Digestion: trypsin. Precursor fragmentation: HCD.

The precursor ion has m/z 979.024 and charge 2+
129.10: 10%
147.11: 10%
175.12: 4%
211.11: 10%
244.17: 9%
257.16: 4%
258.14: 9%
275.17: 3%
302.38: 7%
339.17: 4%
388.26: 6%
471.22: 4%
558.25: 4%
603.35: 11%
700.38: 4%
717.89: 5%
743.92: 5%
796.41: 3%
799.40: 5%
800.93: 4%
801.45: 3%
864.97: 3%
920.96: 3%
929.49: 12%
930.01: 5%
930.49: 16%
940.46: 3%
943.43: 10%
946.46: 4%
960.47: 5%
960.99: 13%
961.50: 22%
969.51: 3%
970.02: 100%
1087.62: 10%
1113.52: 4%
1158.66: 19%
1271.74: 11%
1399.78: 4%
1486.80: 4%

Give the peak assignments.
- y1, 147.11
- y2, 275.17
- y3, 388.26
- y5, 603.35
- y9, 1087.62
- y10, 1158.66
- y11, 1271.74
- y12, 1399.78
- y13, 1486.80
- y13++, 743.92
- y14++, 800.93
- y15++, 864.97
- b4, 471.22
- b5, 558.25
- b7, 799.40
- b10, 1113.52
- y1-H2O, 129.10
- y2-H2O, 257.16
- y2-NH3, 258.14
- b2-H2O, 211.11
- b3-H2O, 339.17
- precursor-H2O++, 970.02

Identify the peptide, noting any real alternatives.
[+42.0106]-VSQNSQLANEKLSQLQK
Confidence: 99%

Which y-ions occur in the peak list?
y1, y2, y3, y5, y9, y10, y11, y12, y13, y14 and y15.

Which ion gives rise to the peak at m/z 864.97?
The ion y15++ accounts for m/z 864.97: the last 15 residues (QNSQLANEKLSQLQK), charge 2+.

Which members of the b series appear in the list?
b4, b5, b7 and b10.